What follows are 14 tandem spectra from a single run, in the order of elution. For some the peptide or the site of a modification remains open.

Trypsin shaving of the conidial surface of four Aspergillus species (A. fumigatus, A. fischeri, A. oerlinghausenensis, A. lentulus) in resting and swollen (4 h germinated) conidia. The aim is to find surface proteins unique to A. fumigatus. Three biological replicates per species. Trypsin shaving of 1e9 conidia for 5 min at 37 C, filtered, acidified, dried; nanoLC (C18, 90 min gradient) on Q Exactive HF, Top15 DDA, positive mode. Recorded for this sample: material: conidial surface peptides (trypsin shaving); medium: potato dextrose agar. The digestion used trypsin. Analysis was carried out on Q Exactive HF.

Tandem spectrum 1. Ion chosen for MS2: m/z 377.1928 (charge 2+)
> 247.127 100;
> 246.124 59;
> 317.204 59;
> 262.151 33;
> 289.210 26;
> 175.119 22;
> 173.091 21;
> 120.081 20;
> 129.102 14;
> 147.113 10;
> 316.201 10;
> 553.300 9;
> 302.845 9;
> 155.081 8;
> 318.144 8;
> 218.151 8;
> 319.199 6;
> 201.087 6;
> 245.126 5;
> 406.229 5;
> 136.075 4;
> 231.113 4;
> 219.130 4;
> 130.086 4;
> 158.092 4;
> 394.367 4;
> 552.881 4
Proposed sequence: AEFSTAK 90%
Peak identities: 120.081: imm F; 129.102: y1-H2O; 130.086: y1-NH3; 147.113: y1; 173.091: a2; 201.087: b2; 218.151: y2; 319.199: y3; 406.229: y4; 553.300: y5

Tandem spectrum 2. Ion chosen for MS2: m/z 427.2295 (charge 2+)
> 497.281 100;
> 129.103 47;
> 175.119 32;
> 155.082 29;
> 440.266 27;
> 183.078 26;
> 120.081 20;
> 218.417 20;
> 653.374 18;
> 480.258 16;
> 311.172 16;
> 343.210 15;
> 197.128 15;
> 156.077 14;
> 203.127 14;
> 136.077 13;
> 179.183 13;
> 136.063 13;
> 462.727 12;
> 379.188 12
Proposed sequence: EAGVGPPAR 99%
Peak identities: 155.082: internal GP; 175.119: y1; 183.078: b2-H2O; 311.172: internal GVGP; 343.210: y3; 440.266: y4; 480.258: y5-NH3; 497.281: y5; 653.374: y7

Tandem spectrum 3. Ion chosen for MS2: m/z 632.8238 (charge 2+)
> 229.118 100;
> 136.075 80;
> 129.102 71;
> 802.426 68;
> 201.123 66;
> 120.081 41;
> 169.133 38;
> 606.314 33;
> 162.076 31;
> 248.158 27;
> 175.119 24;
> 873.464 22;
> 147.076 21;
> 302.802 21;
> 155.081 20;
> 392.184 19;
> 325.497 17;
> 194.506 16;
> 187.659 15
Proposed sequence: VEYAPVGTAETK 90%
Peak identities: 129.102: y1-H2O; 136.075: imm Y; 201.123: a2; 229.118: b2; 248.158: y2; 392.184: b3; 606.314: y6; 802.426: y8; 873.464: y9

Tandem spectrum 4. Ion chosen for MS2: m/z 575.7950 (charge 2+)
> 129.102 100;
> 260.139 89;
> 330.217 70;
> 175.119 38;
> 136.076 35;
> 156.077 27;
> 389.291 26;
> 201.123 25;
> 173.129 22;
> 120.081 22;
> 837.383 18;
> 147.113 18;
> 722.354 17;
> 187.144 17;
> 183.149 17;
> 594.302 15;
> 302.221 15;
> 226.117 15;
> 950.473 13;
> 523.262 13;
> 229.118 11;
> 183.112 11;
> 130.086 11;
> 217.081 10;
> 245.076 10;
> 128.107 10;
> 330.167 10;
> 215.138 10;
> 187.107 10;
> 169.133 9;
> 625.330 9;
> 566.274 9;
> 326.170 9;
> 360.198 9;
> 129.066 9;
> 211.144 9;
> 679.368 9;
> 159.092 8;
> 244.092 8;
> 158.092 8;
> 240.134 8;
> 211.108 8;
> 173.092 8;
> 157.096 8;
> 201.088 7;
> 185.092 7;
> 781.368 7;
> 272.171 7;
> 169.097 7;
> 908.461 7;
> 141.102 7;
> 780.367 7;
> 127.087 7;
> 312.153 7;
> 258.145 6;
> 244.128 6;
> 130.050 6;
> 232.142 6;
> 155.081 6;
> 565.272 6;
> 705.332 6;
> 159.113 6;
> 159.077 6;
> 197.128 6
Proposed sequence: VTLDQAYGGAR 99%
Peak identities: 136.076: imm Y; 158.092: y1-NH3; 173.129: a2; 175.119: y1; 183.112: b2-H2O; 201.123: b2; 312.153: internal TLD-H2O; 330.167: internal TLD; 360.198: y4; 523.262: y5; 594.302: y6; 705.332: y7-NH3; 722.354: y7; 837.383: y8; 950.473: y9

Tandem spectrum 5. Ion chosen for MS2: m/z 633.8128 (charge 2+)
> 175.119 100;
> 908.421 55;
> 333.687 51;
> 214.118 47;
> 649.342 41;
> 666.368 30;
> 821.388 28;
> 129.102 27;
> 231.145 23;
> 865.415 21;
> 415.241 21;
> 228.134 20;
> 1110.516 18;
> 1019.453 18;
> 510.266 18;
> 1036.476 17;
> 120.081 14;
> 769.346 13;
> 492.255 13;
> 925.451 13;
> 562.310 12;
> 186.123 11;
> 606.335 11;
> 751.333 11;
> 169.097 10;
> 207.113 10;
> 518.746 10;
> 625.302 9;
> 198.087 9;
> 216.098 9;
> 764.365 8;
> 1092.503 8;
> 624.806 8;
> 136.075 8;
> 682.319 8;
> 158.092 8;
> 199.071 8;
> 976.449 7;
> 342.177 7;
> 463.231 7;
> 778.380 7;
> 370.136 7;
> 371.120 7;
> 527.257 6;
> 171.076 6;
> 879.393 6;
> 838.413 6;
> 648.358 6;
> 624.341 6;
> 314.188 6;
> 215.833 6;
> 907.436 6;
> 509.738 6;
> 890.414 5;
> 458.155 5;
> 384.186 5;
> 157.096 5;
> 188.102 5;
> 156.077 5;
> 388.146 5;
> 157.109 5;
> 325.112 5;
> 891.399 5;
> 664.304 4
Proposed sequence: GGVQSGDSFTRR 90%
Peak identities: 120.081: imm F; 129.102: internal GV-CO; 157.096: internal GV; 157.109: y1-H2O; 158.092: y1-NH3; 175.119: y1; 186.123: a3; 188.102: internal QS-CO; 198.087: internal QS-H2O; 214.118: b3; 216.098: internal QS; 228.134: internal VQ; 342.177: b4; 388.146: internal QSGD; 415.241: y3-NH3; 463.231: y8 2+; 492.255: internal SFTR; 518.746: y9-NH3 2+; 527.257: y9 2+; 562.310: y4-NH3; 624.806: prec-H2O 2+; 625.302: prec-NH3 2+; 648.358: y5-H2O; 649.342: y5-NH3; 666.368: y5; 764.365: y6-NH3; 821.388: y7-NH3; 838.413: y7; 907.436: y8-H2O; 908.421: y8-NH3; 925.451: y8; 1036.476: y9-NH3; 1092.503: b11

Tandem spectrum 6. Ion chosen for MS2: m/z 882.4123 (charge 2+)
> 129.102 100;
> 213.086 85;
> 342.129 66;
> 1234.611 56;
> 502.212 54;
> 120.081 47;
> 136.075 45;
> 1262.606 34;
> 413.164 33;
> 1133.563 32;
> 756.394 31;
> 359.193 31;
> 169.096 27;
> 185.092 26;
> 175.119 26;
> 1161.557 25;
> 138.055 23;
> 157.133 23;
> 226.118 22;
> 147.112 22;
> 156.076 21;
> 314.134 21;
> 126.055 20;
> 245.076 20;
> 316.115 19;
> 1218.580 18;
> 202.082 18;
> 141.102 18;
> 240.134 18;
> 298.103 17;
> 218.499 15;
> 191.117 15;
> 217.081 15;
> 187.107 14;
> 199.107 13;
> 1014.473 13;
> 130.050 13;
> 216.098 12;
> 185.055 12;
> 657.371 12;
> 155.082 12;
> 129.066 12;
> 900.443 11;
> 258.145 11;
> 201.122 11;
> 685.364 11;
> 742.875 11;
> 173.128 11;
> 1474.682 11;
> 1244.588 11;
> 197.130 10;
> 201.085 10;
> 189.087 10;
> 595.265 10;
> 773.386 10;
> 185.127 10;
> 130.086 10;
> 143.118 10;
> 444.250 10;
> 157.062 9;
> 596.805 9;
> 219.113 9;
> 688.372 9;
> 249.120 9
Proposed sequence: TARENLAGSGGFTPDEAA 90%
Peak identities: 120.081: imm F; 155.082: b2-H2O; 502.212: y5; 685.364: b6; 756.394: b7; 900.443: b9; 1133.563: a12; 1161.557: b12; 1234.611: a13; 1244.588: b13-H2O; 1262.606: b13; 1474.682: b15

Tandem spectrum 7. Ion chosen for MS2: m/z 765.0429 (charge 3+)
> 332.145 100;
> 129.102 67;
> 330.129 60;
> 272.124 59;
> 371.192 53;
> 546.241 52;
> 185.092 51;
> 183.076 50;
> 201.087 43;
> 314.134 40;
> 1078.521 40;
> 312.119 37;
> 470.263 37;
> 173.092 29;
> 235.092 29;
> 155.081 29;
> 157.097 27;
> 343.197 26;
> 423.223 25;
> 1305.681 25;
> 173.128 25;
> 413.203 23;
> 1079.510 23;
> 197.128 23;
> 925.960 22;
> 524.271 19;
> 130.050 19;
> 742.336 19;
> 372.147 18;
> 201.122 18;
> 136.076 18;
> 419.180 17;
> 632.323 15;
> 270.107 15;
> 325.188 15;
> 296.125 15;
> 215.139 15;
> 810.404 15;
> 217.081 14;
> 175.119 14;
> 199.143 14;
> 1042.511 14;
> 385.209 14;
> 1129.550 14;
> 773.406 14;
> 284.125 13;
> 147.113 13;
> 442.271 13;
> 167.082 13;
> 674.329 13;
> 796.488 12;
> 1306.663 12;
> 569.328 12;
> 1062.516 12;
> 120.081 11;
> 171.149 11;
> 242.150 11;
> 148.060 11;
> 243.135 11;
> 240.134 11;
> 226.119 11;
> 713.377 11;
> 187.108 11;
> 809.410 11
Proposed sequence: EAEIPPERETVGPDVKPSEVD 90%
Peak identities: 173.092: a2; 183.076: b2-H2O; 201.087: b2; 270.107: internal GPD; 296.125: internal PSE-H2O; 312.119: b3-H2O; 314.134: internal PSE; 330.129: b3; 343.197: internal DVK; 413.203: internal PSEV; 546.241: y5; 674.329: y6; 773.406: y7; 810.404: b15 2+; 925.960: y17 2+; 1042.511: y10

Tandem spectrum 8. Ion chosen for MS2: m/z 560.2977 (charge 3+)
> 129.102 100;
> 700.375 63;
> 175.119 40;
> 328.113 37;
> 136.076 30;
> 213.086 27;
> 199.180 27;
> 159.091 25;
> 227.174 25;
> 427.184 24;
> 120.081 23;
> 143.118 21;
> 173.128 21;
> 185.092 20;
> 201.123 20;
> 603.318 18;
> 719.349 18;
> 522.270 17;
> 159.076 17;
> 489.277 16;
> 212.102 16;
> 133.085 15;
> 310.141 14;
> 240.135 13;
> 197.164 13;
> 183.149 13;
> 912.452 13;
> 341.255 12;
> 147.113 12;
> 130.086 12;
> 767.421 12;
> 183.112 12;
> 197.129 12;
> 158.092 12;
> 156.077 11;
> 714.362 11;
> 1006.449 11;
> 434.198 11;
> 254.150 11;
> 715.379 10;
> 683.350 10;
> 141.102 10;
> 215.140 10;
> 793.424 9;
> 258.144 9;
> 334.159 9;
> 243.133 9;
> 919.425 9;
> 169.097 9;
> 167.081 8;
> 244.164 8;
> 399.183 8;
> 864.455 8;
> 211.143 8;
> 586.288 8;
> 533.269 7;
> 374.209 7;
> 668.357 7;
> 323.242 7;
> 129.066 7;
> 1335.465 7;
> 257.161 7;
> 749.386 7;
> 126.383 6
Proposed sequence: KVIPDDVPDPNGSAVR 90%
Peak identities: 158.092: y1-NH3; 175.119: y1; 211.143: b2-NH3; 240.135: internal SAV-H2O; 257.161: y2-NH3; 258.144: internal SAV; 310.141: internal PDP; 323.242: b3-H2O; 328.113: internal PDD; 341.255: b3; 427.184: internal PDDV; 489.277: y5; 586.288: y6-NH3; 603.318: y6; 668.357: b6; 683.350: y7-NH3; 700.375: y7; 767.421: b7; 912.452: y9

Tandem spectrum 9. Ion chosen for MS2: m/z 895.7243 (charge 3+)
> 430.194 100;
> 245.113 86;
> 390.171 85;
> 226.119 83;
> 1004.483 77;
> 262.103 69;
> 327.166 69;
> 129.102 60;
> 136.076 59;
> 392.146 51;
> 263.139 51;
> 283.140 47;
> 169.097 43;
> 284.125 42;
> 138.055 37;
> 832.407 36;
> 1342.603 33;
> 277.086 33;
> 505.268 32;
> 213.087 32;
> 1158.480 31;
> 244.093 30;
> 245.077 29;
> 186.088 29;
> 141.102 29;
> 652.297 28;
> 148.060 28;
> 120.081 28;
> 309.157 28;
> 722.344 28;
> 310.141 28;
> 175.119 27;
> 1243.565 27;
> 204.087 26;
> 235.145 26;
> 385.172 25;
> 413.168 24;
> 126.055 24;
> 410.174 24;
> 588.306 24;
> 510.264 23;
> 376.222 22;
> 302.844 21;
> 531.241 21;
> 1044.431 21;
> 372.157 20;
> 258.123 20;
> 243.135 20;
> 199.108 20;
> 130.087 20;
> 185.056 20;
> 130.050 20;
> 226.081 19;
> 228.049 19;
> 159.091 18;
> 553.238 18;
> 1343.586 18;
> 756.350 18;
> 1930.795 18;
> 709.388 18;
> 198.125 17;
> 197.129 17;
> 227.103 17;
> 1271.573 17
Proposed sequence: AWDDERAAENLAQNESEPQTPANE 90%
Peak identities: 130.050: y1-H2O; 148.060: y1; 159.091: imm W; 244.093: y2-H2O; 245.077: y2-NH3; 258.123: b2; 262.103: y2; 283.140: internal PAN; 309.157: internal PQT-H2O; 327.166: internal PQT; 413.168: y4-NH3; 430.194: y4; 531.241: y5; 756.350: y7; 1044.431: b9; 1158.480: b10; 1243.565: a11; 1271.573: b11; 1342.603: b12; 1343.586: y12

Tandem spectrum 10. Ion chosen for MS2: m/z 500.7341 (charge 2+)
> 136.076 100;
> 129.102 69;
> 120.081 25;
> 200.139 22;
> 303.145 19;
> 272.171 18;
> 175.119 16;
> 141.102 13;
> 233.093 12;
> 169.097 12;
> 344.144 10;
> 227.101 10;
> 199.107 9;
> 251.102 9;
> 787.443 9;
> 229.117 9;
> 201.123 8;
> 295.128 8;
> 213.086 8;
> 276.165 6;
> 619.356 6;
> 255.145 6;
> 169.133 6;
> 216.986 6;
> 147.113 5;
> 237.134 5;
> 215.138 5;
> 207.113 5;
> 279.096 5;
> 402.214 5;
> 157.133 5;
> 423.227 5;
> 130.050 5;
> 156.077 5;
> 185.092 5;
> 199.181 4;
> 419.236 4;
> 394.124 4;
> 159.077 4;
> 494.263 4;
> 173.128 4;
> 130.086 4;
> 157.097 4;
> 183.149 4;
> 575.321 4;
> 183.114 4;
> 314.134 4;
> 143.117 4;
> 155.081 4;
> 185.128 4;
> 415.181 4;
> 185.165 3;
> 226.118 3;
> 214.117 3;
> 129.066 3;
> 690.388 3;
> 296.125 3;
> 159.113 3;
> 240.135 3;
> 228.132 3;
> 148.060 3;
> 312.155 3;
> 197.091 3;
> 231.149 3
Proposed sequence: YDDLAKFE 80%
Peak identities: 120.081: imm F; 130.050: y1-H2O; 136.076: imm Y; 148.060: y1; 251.102: a2; 279.096: b2; 295.128: y2; 344.144: internal DDL; 394.124: b3; 415.181: internal DDLA; 423.227: y3; 494.263: y4

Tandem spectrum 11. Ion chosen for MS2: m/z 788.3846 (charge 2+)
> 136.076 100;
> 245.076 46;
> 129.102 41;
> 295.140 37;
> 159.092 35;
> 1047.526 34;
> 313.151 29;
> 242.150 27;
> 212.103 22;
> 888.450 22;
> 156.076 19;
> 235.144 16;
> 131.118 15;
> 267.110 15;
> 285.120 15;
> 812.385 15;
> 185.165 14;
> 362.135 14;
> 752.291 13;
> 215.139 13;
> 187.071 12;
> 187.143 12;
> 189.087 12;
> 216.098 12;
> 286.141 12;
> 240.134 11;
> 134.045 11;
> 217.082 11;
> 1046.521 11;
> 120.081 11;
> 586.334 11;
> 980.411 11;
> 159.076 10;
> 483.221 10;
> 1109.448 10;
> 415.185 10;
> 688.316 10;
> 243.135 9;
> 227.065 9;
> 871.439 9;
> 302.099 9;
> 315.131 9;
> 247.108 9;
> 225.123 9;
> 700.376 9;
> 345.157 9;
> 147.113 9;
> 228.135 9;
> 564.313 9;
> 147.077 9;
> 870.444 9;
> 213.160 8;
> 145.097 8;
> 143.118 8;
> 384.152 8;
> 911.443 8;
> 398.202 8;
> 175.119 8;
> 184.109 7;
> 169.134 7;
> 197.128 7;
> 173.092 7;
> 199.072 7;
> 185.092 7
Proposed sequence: TGWKLNTSPNTIED 75%
Peak identities: 134.045: y1; 159.076: b2; 159.092: imm W; 245.076: y2-H2O; 345.157: b3; 586.334: b5; 688.316: y6; 700.376: b6; 870.444: b8-H2O; 871.439: b8-NH3; 888.450: b8

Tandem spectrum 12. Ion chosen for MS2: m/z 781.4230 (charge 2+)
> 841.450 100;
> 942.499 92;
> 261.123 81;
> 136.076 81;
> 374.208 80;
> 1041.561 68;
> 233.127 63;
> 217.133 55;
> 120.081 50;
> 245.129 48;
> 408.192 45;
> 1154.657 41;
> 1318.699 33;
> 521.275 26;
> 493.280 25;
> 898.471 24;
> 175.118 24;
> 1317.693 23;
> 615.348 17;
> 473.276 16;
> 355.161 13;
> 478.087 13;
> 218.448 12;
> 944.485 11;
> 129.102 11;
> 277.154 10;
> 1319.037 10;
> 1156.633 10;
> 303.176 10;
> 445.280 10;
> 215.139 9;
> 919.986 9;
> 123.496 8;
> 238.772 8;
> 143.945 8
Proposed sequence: FPYLVTPEQAIQR 99%
Peak identities: 120.081: imm F; 136.076: imm Y; 175.118: y1; 217.133: a2; 233.127: internal PY-CO; 245.129: b2; 261.123: internal PY; 277.154: internal YL; 303.176: y2; 355.161: internal PEQ; 374.208: internal PYL; 408.192: b3; 473.276: internal PYLV; 493.280: a4; 521.275: b4; 615.348: y5; 841.450: y7; 942.499: y8; 1041.561: y9; 1154.657: y10; 1317.693: y11; 1318.699: y11 M+1

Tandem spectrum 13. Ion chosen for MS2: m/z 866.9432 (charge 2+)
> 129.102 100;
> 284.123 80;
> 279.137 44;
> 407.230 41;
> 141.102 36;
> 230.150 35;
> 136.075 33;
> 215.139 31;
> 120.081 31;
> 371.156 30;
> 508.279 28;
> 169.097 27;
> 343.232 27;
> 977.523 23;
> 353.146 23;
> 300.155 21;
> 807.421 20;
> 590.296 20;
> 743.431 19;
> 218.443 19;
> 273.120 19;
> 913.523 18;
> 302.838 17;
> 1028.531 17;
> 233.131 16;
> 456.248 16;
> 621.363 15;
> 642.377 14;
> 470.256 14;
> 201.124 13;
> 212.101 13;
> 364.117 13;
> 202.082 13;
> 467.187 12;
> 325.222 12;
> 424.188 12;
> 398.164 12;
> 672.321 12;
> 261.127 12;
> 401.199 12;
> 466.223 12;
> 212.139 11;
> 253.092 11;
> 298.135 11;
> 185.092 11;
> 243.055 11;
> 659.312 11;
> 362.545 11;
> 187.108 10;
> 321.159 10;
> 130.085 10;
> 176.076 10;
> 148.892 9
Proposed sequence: ASNPADSLGLGELTKM[Oxidation]L 90%
Peak identities: 215.139: y2-CH4SO; 261.127: y2-H2O; 273.120: b3; 279.137: y2; 284.123: internal PAD; 300.155: internal LGE; 343.232: y3-CH4SO; 353.146: b4-NH3; 371.156: internal PADS; 398.164: internal NPAD; 401.199: internal GELT; 407.230: y3; 424.188: b5-NH3; 508.279: y4; 621.363: y5; 743.431: y7-CH4SO; 807.421: y7; 977.523: y9

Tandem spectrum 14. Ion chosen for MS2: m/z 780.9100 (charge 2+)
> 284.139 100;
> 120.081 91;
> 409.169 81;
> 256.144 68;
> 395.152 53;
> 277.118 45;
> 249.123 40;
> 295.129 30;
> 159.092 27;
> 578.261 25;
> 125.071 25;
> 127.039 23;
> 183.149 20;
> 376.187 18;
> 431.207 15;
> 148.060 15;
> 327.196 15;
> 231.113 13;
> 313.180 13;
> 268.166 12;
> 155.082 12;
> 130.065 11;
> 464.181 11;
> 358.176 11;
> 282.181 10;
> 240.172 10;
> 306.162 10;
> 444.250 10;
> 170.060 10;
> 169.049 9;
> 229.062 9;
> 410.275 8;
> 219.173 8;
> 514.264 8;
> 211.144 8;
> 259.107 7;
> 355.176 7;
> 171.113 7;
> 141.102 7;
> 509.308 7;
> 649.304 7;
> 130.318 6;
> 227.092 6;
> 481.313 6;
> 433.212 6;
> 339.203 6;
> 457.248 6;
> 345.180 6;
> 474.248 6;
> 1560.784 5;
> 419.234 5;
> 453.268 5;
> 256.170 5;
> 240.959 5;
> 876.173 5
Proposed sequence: EFVVGLGPIAPWFE 90%
Peak identities: 120.081: imm F; 148.060: y1; 159.092: imm W; 249.123: a2; 259.107: b2-H2O; 268.166: internal LGP; 277.118: b2; 282.181: internal PIA; 295.129: y2; 339.203: internal GPIA; 355.176: internal APW; 358.176: b3-H2O; 376.187: b3; 431.207: internal PWF; 457.248: b4-H2O; 514.264: b5-H2O; 578.261: y4; 649.304: y5